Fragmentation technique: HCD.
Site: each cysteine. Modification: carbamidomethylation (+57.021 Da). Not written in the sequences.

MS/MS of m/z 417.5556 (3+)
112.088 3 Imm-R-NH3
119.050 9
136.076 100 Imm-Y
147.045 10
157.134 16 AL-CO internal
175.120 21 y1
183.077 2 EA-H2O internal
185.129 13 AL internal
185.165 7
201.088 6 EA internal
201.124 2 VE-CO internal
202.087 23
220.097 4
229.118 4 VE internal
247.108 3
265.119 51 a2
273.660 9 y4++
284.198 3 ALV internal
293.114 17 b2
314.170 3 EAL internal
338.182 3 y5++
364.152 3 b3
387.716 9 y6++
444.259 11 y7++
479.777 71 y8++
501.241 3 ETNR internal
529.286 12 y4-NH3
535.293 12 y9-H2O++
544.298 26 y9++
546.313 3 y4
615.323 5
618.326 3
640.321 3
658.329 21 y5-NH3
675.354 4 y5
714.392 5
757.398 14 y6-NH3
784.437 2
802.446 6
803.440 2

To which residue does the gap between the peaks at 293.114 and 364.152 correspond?
Peak-to-peak difference 71.038; matches alanine (A), residue mass 71.037.

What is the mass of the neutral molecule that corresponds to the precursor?
1249.645 Da [(m/z − 1.00728) × 3].

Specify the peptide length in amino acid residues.
The peptide is 10 residues long.

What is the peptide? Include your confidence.
YEALVETNRR [99%]

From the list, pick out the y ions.
y1, y4, y5, y6, y7, y8 and y9.